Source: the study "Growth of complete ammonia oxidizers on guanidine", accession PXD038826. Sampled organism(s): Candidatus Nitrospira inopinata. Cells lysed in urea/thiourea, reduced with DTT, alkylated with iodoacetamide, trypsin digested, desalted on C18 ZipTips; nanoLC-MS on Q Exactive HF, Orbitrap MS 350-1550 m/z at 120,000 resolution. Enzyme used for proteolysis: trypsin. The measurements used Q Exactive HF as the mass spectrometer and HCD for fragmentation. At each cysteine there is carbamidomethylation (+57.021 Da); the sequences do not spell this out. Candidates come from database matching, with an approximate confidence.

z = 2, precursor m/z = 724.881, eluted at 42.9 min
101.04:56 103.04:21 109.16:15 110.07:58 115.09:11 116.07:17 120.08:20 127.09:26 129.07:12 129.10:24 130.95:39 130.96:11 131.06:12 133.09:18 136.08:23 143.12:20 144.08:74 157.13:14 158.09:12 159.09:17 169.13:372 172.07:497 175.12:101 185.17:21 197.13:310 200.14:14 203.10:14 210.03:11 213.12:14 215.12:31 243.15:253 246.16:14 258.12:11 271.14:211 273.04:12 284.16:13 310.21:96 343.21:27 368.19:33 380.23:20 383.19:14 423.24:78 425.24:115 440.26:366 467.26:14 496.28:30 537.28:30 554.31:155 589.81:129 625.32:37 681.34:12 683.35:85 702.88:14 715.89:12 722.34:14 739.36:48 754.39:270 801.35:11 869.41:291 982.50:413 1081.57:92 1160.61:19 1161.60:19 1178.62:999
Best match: [+43.0058]-GAVPVLDAENPPAR, 90%
Modifications: carbamylation on the N-terminus; Elemental formula: C62H101N19O21; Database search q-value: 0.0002; Protein: 2-oxoglutarate:ferredoxin oxidoredutase alpha subunit (forA, A0A0S4KPW9); Taxon: Candidatus Nitrospira; Precursor neutral mass: 1447.747 Da; Order not fixed by the main ion series: none
Annotation:
101.04,b1+
144.08,a2+
158.09,y1-NH3+
169.13,int(VP-CO)
172.07,b2+
175.12,y1+
197.13,int(VP)
243.15,a3+
246.16,y2+
271.14,b3+
310.21,int(PVL)
343.21,y3+
368.19,b4+
423.24,y4-NH3+
425.24,int(PVLD)
440.26,y4+
467.26,b5+
496.28,int(PVLDA)
537.28,y5-NH3+
554.31,y5+
589.81,y11++
625.32,int(PVLDAE)
683.35,y6+
754.39,y7+
869.41,y8+
982.50,y9+
1081.57,y10+
1160.61,y11-H2O+
1161.60,y11-NH3+
1178.62,y11+